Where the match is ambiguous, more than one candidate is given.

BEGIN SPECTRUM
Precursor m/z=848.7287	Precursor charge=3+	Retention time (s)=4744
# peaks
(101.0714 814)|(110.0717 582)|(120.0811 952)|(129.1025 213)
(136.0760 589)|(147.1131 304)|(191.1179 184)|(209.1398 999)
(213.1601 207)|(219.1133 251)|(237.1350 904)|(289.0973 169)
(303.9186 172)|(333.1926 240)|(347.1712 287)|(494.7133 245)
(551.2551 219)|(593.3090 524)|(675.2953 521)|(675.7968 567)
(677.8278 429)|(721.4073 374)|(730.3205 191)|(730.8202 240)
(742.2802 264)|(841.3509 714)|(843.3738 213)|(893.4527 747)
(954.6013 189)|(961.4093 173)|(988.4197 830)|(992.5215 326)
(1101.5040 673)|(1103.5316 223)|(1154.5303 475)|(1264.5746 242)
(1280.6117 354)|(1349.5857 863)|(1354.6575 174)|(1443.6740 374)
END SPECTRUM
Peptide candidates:
  HVTEDC[Carbamidomethyl]VFIYC[Carbamidomethyl]QVGDKPYWK, probability 99%
Modifications: carbamidomethylation on C6 and carbamidomethylation on C11; Chemical formula: C116H166N28O33S2; Precursor error: +1.1 ppm; Share of listed intensity explained: 71%; Bonds covered: 12 of 19; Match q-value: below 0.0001; Observed mass: 2543.164 Da; Stretches of unproven order: H1-V2, T3-C6, C11-Q12, G14-D15, P17-Y18
Ion assignments: 101.07 Q immonium, 110.07 H immonium, 120.08 F immonium, 129.10 y1-H2O, 136.08 Y immonium, 147.11 y1, 209.14 a2, 237.14 b2, 289.10 int(C[Carbamidomethyl]Q), 333.19 y2, 494.71 b8^2, 551.26 b9^2, 593.31 y4, 721.41 y5, 742.28 b6, 841.35 b7, 893.45 y7, 988.42 b8, 992.52 y8, 1101.50 b9, 1154.53 y18^2, 1264.57 b10, 1280.61 y10, 1443.67 y11

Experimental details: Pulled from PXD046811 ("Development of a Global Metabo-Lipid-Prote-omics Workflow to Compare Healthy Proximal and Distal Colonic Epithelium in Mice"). Sample organism: Mus musculus. The sample: genotype: wild type; health: healthy. Digest: trypsin. MS instrument: Q Exactive HF-X | fragmentation: HCD.